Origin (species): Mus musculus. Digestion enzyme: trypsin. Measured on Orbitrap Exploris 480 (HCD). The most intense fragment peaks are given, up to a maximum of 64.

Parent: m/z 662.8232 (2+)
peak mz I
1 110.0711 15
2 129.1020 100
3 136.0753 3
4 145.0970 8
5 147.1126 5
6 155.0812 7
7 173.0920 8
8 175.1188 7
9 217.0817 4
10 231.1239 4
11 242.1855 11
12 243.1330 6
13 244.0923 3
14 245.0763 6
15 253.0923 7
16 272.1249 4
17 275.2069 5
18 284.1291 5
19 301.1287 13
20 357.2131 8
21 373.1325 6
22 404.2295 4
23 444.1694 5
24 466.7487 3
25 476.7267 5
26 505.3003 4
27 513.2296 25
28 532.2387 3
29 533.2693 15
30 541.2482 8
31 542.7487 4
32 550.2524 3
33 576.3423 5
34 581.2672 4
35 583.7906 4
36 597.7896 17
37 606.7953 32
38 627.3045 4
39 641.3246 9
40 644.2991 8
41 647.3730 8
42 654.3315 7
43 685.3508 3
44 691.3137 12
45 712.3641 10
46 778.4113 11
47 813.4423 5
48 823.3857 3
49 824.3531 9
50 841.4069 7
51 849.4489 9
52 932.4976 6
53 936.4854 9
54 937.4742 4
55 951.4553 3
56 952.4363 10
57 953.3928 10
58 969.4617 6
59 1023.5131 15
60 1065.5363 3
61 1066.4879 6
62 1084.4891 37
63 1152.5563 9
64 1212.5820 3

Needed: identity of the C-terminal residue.
It is lysine (K).

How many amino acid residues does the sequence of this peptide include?
The peptide is 13 residues long.

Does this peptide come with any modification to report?
None.

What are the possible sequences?
ATESSAMAATEKK (near certain)

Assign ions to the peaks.
147.1126 = y(1), 275.2069 = y(2), 505.3003 = y(4), 647.3730 = y(6), 778.4113 = y(7), 849.4489 = y(8), 936.4854 = y(9), 1023.5131 = y(10), 1152.5563 = y(11), 627.3045 = y(12)²⁺, 173.0920 = b(2), 129.1020 = y(1)-H2O, 155.0812 = b(2)-H2O, 145.0970 = a(2)
Further peaks fit a co-eluting peptide: LKDQEAKHDEL/2 at m/z 663.34, with 242.1855 = b(2), 357.2131 = b(3), 513.2296 = y(4), 641.3246 = y(5), 685.3508 = b(6), 712.3641 = y(6), 813.4423 = b(7), 841.4069 = y(7), 969.4617 = y(8), 1065.5363 = b(9), 1084.4891 = y(9), 1212.5820 = y(10)